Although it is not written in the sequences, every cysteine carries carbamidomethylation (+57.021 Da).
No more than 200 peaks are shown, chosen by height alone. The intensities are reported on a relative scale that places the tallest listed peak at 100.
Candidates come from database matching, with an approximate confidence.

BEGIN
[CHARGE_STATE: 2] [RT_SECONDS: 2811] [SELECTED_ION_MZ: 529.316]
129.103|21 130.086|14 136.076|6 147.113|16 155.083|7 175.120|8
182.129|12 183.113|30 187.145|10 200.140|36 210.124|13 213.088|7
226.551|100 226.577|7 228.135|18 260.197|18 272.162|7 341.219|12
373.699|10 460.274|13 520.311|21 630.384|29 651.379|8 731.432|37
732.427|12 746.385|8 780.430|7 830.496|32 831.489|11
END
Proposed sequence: QVVTGLAELK
Est. probability: 0.99
Modifications: none; Calculated monoisotopic mass: 1056.6179 Da; Observed mass: 1056.617 Da; Residues whose order the peaks leave open: Q1-V2, G5-L6, A7-E8
Labelled peaks: y7 731.432 | a2 200.140 | y8 830.496 | y6 630.384 | precursor-18^2 520.311 | y1-18 129.103 | b2 228.135 | y2 260.197 | y1 147.113 | y1-17 130.086 | y4 460.274 | b2-18 210.124 | b7-18 651.379 | b8-18 780.430 | TGL internal 272.162

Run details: Source species: Fomitopsis pinicola. Digest: trypsin. Recorded on Orbitrap Exploris 480.